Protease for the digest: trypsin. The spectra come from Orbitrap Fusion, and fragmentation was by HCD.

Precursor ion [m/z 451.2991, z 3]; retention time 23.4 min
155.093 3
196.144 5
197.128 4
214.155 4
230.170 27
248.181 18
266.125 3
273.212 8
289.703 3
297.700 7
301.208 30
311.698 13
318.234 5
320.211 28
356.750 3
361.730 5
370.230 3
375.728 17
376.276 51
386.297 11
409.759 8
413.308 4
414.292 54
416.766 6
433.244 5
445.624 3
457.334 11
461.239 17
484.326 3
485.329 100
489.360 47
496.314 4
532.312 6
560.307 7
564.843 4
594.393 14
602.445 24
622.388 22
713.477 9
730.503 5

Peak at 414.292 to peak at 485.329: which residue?
Gap: 71.037 | Match: alanine (A) | Residue mass: 71.037

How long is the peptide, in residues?
Its length is 8 residues.

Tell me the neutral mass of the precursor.
Applying (m/z − 1.00728) × 3 yields 1350.875 Da.

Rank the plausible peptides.
(tmt)-AIAHQLIK(tmt) [very strong, 99%]

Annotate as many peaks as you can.
376.276 y_1 +K(tmt), 489.360 y_2 +I, 602.445 y_3 +L, 730.503 y_4 +Q, 301.208 b_1 +(tmt)-A, 414.292 b_2 +I, 485.329 b_3 +A, 622.388 b_4 +H, 311.698 b_4++, 375.728 b_5++ +Q, 713.477 y_4-NH3, 273.212 a_1, 386.297 a_2, 457.334 a_3, 594.393 a_4, 445.624 precursor-NH3+++, 266.125 internal HQ, 230.170 cleaved tag